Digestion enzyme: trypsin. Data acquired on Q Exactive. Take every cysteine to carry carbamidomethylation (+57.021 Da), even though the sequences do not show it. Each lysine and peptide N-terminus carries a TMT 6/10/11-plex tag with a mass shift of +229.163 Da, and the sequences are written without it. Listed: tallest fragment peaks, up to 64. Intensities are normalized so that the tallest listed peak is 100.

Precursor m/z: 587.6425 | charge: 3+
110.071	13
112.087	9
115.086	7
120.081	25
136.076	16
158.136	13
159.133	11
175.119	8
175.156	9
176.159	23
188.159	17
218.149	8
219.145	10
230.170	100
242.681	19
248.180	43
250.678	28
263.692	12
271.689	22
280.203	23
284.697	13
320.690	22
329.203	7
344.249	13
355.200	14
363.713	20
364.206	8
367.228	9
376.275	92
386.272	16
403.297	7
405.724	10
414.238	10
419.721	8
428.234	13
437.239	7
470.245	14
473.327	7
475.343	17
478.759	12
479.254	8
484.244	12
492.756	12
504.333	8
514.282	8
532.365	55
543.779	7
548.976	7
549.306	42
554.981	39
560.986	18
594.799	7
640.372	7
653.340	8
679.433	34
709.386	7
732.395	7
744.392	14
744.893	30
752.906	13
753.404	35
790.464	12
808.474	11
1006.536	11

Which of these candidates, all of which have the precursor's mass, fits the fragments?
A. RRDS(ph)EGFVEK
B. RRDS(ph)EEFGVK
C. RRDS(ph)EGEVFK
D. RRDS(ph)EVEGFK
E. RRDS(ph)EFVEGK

Option: B; peptide: RRDS(ph)EEFGVK. Matched b and y ion counts: 5 for A, 8 for B, 5 for C, 5 for D and 5 for E.

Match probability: 0.99
Annotation: immonium R-NH3 at 112.087, immonium F at 120.081, tag ion at 230.170, b2^2 at 271.689, b3-NH3^2 at 320.690, b3^2 at 329.203, b4-H3PO4^2 at 363.713, y1 at 376.275, b1 at 386.272, b5-H3PO4^2 at 428.234, y2 at 475.343, b6-H3PO4^2 at 492.756, y3 at 532.365, precursor-H3PO4^3 at 554.981, b8-H3PO4^2 at 594.799, b3-NH3 at 640.372, y4 at 679.433, y5-H2O at 790.464, y5 at 808.474, y7-H3PO4 at 1006.536